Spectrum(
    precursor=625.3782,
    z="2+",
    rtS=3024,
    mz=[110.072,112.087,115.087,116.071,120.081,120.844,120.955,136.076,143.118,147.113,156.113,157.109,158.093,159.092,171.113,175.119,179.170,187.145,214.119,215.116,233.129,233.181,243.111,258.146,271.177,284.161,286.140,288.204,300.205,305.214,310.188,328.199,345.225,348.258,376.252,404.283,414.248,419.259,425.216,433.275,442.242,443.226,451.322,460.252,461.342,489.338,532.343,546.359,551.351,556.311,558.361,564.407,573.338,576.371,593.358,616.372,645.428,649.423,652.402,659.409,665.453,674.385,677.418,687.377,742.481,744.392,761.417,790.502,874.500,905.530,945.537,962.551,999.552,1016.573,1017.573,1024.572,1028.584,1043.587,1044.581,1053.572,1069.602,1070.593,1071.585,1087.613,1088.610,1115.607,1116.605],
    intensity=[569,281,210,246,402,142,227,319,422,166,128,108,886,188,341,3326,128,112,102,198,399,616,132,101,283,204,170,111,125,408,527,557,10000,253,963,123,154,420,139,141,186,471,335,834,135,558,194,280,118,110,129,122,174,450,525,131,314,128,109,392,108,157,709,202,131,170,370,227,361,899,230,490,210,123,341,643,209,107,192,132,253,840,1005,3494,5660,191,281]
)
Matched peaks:
175.119 → y1
288.204 → y2
345.225 → y3
460.252 → y4
573.338 → y5
674.385 → y6
761.417 → y7
874.500 → y8
376.252 → b1
489.338 → b2
576.371 → b3
677.418 → b4
790.502 → b5
905.530 → b6
962.551 → b7
157.109 → y1-H2O
158.093 → y1-NH3
271.177 → y2-NH3
328.199 → y3-NH3
442.242 → y4-H2O
443.226 → y4-NH3
556.311 → y5-NH3
744.392 → y7-NH3
558.361 → b3-H2O
659.409 → b4-H2O
348.258 → a1
461.342 → a2
649.423 → a4
616.372 → p-H2O²⁺
143.118 → internal-GL-CO
171.113 → internal-GL
286.140 → internal-LN(+0.98)G
112.087 → immonium R-NH3
305.214 → whole tag
Top candidate: (+304.21)-AISTLN(+0.98)GLR
ID confidence: very high, 99%
Also possible: none close
Elemental formula: C48[13C]7H97N13[15N]2O17
Share of listed intensity explained: 53%
Cleavages seen: 8 of 8
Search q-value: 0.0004
Order not shown by the fragments: none

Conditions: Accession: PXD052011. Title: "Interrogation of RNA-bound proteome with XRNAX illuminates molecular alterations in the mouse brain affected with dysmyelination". Material from Mus musculus was analysed. Recorded for this sample: material: whole brain. Proteolysis was carried out with trypsin. Instrument: Q Exactive HF-X (fragmentation by HCD).